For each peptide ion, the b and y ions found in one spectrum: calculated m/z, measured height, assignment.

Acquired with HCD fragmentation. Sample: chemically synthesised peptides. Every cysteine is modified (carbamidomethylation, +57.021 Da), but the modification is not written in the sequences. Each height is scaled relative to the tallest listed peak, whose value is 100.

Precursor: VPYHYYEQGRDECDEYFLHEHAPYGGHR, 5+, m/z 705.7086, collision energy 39
175.119 63 (y1);
197.128 21 (b2);
295.146 9 (y5²⁺);
312.178 8 (y2);
343.672 24 (y6²⁺);
360.192 4 (b3);
369.199 8 (y3);
426.221 77 (y4);
447.720 4 (y8²⁺);
497.251 10 (b4);
513.228 3 (b12³⁺);
580.771 11 (y10²⁺);
589.284 69 (y5);
637.313 6 (y11²⁺);
660.314 5 (b5);
686.337 100 (y6);
710.847 4 (y12²⁺);
757.374 36 (y7);
823.377 3 (b6);
894.433 38 (y8);
906.868 6 (b14²⁺);
971.389 8 (b15²⁺);
1023.476 17 (y9);
1052.921 4 (b16²⁺);
1160.534 5 (y10)

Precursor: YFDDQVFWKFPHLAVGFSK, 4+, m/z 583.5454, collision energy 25
147.113 3 (y1);
311.139 11 (b2);
472.931 3 (y12³⁺);
478.272 3 (y9²⁺);
521.954 3 (y13³⁺);
537.586 5 (b12³⁺);
551.806 7 (y10²⁺);
597.663 4 (y15³⁺);
608.340 10 (y6);
615.853 5 (y11²⁺);
636.005 6 (y16³⁺);
674.348 100 (y17³⁺);
708.893 13 (y12²⁺);
721.424 4 (y7);
723.370 45 (y18³⁺);
782.427 15 (y13²⁺);
805.875 4 (b12²⁺);
831.961 8 (y14²⁺);
895.991 3 (y15²⁺);
955.536 4 (y9)

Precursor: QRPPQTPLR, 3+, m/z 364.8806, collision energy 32
143.087 2 (b2²⁺);
175.119 52 (y1);
191.614 4 (b3²⁺);
193.132 17 (y3²⁺);
240.140 17 (b4²⁺);
243.655 1 (y4²⁺);
285.167 19 (b2);
288.203 18 (y2);
304.169 2 (b5²⁺);
354.693 1 (b6²⁺);
356.211 6 (y6²⁺);
382.220 12 (b3);
385.256 100 (y3);
404.737 8 (y7²⁺);
479.272 31 (b4);
482.788 6 (y8²⁺);
486.303 40 (y4);
607.331 12 (b5);
614.362 8 (y5);
708.379 1 (b6);
711.415 8 (y6);
808.468 11 (y7)

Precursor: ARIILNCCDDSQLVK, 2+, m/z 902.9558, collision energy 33
147.113 93 (y1);
228.146 17 (b2);
246.181 88 (y2);
341.230 20 (b3);
359.265 41 (y3);
421.239 8 (b7²⁺);
454.314 70 (b4);
567.398 85 (b5);
574.356 45 (y5);
616.282 25 (b10²⁺);
659.798 31 (b11²⁺);
681.441 56 (b6);
689.383 21 (y6);
723.827 25 (b12²⁺);
780.369 21 (b13²⁺);
841.471 31 (b7);
1001.502 18 (b8);
1116.529 58 (b9);
1124.471 11 (y9);
1231.556 100 (b10);
1238.514 10 (y10);
1318.588 50 (b11);
1351.598 13 (y11);
1446.646 86 (b12);
1559.730 54 (b13);
1577.766 7 (y13);
1658.799 22 (b14)

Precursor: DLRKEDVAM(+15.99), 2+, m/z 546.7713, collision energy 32
166.053 100 (y1);
229.118 3 (b2);
237.090 54 (y2);
321.682 3 (b5²⁺);
336.159 3 (y3);
379.196 22 (b6²⁺);
385.219 6 (b3);
428.730 13 (b7²⁺);
432.716 2 (y7²⁺);
451.186 1 (y4);
464.248 14 (b8²⁺);
489.258 29 (y8²⁺);
513.314 4 (b4);
642.357 16 (b5);
708.323 1 (y6);
757.384 65 (b6);
856.452 29 (b7);
864.424 1 (y7);
927.489 35 (b8)

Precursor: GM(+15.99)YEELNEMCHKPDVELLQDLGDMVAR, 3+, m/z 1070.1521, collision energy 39
175.119 48 (y1);
205.064 49 (b2);
246.156 10 (y2);
345.224 9 (y3);
368.127 11 (b3);
476.265 89 (y4);
591.292 9 (y5);
648.313 30 (y6);
761.397 100 (y7);
876.424 38 (y8);
1004.483 37 (y9);
1117.567 34 (y10);
1230.651 20 (y11);
1359.694 13 (y12);
1458.762 22 (y13);
1573.789 7 (y14);
1670.842 66 (y15)

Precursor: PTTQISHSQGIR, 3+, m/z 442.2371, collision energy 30
175.119 26 (y1);
199.108 30 (b2);
345.224 15 (y3);
349.191 22 (y6²⁺);
383.198 12 (b7²⁺);
392.707 25 (y7²⁺);
426.714 4 (b8²⁺);
428.214 14 (b4);
449.249 24 (y8²⁺);
473.283 18 (y4);
513.278 22 (y9²⁺);
560.315 73 (y5);
563.802 89 (y10²⁺);
614.326 100 (y11²⁺);
628.330 6 (b6);
697.374 42 (y6);
784.406 80 (y7);
897.490 38 (y8);
1025.549 10 (y9)

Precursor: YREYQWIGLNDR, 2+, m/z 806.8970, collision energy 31
175.119 100 (y1);
290.146 5 (y2);
320.172 16 (b2);
404.189 4 (y3);
449.214 12 (b3);
574.294 50 (y5);
612.278 10 (b4);
687.378 23 (y6);
725.365 12 (y11²⁺);
740.336 21 (b5);
873.458 40 (y7);
926.416 22 (b6);
1001.516 17 (y8);
1039.500 33 (b7);
1096.521 16 (b8);
1164.580 25 (y9);
1209.605 12 (b9);
1293.622 31 (y10);
1438.675 50 (b11)

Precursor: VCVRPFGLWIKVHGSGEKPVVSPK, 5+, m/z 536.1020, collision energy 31
147.113 34 (y1);
244.166 49 (y2);
258.142 15 (b4²⁺);
260.106 39 (b2);
313.697 92 (y6²⁺);
331.198 23 (y3);
377.745 10 (y7²⁺);
407.891 10 (y12³⁺);
408.713 7 (b7²⁺);
430.266 30 (y4);
465.255 7 (b8²⁺);
483.612 7 (y14³⁺);
515.276 15 (b4);
521.307 26 (y15³⁺);
529.334 19 (y5);
542.803 24 (y11²⁺);
558.295 9 (b9²⁺);
583.333 38 (y16³⁺);
611.333 42 (y12²⁺);
612.329 14 (b5);
626.387 100 (y6);
640.035 6 (y18³⁺);
660.867 44 (y13²⁺);
684.372 22 (b18³⁺);
721.409 13 (y20³⁺);
724.915 46 (y14²⁺);
781.457 22 (y15²⁺);
816.419 25 (b7);
874.496 13 (y16²⁺);
929.503 17 (b8);
1084.600 7 (y11)

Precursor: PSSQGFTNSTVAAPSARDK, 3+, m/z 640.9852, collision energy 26
147.113 3 (y1);
185.092 9 (b2);
337.185 31 (y6²⁺);
372.704 13 (y7²⁺);
400.183 11 (b4);
408.222 14 (y8²⁺);
457.756 7 (y9²⁺);
576.310 6 (y5);
604.273 11 (b6);
608.818 2 (y12²⁺);
659.341 10 (y13²⁺);
673.363 100 (y6);
705.320 2 (b7);
732.876 4 (y14²⁺);
744.400 27 (y7);
761.386 35 (y15²⁺);
815.437 48 (y8);
819.363 6 (b8);
825.416 9 (y16²⁺);
868.932 26 (y17²⁺);
912.448 19 (y18²⁺);
914.505 12 (y9);
1007.443 11 (b10);
1106.511 6 (b11);
1177.548 2 (b12)

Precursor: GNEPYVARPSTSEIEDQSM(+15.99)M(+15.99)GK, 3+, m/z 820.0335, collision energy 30
147.113 7 (y1);
172.072 71 (b2);
204.134 8 (y2);
301.114 25 (b3);
351.170 14 (y3);
479.186 6 (y8²⁺);
498.205 10 (y4);
585.237 20 (y5);
630.304 5 (b12²⁺);
660.299 6 (b6);
713.296 17 (y6);
751.368 4 (b14²⁺);
786.332 7 (y14²⁺);
828.323 31 (y7);
864.382 8 (y15²⁺);
887.437 8 (b8);
899.901 33 (y16²⁺);
949.435 30 (y17²⁺);
957.365 28 (y8);
1030.967 29 (y18²⁺);
1079.493 100 (y19²⁺);
1388.644 13 (b13)

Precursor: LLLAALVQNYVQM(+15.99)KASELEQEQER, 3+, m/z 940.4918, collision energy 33
175.119 11 (y1);
227.175 100 (b2);
304.162 5 (y2);
340.259 36 (b3);
411.297 17 (b4);
432.220 14 (y3);
482.334 39 (b5);
561.263 10 (y4);
595.418 13 (b6);
673.831 5 (y11²⁺);
689.321 20 (y5);
694.486 4 (b7);
747.349 5 (y12²⁺);
811.378 4 (y13²⁺);
818.364 17 (y6);
860.912 8 (y14²⁺);
931.448 19 (y7);
942.444 8 (y15²⁺);
999.465 13 (y16²⁺);
1060.491 13 (y8);
1063.495 22 (y17²⁺);
1113.029 30 (y18²⁺);
1147.523 32 (y9);
1169.571 20 (y19²⁺);
1205.089 20 (y20²⁺);
1218.560 33 (y10);
1240.608 16 (y21²⁺);
1297.150 10 (y22²⁺);
1346.655 12 (y11);
1493.690 6 (y12);
1621.749 7 (y13);
1720.817 3 (y14);
1883.880 2 (y15)

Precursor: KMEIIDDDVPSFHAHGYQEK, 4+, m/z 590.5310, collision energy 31
147.113 6 (y1);
260.143 1 (b2);
276.155 2 (y2);
381.182 1 (y6²⁺);
389.185 2 (b3);
404.214 1 (y3);
434.207 31 (y11³⁺);
480.721 1 (b8²⁺);
485.230 5 (y8²⁺);
502.269 12 (b4);
558.765 7 (y9²⁺);
567.277 1 (y4);
579.275 2 (b15³⁺);
602.281 14 (y10²⁺);
615.353 10 (b5);
624.299 6 (y5);
650.807 100 (y11²⁺);
700.341 4 (y12²⁺);
730.380 5 (b6);
757.855 3 (y13²⁺);
761.358 6 (y6);
764.361 2 (b13²⁺);
815.368 1 (y14²⁺);
832.395 5 (y7);
845.407 4 (b7);
872.882 2 (y15²⁺);
960.434 38 (b8);
969.454 3 (y8);
1059.503 4 (b9);
1203.554 1 (y10)

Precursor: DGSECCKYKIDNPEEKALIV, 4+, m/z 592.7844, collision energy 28
118.086 100 (y1);
173.056 8 (b2);
231.170 13 (y2);
260.088 7 (b3);
389.130 3 (b4);
449.766 26 (y8²⁺);
543.386 6 (y5);
621.268 7 (b10²⁺);
651.949 5 (b16³⁺);
672.429 23 (y6);
675.628 39 (b17³⁺);
678.782 20 (b11²⁺);
703.683 7 (y17³⁺);
713.322 50 (b18³⁺);
735.803 40 (b12²⁺);
751.701 18 (y19³⁺);
848.851 7 (b14²⁺);
913.372 17 (b15²⁺);
977.419 18 (b16²⁺);
1012.938 10 (b17²⁺);
1069.480 8 (b18²⁺)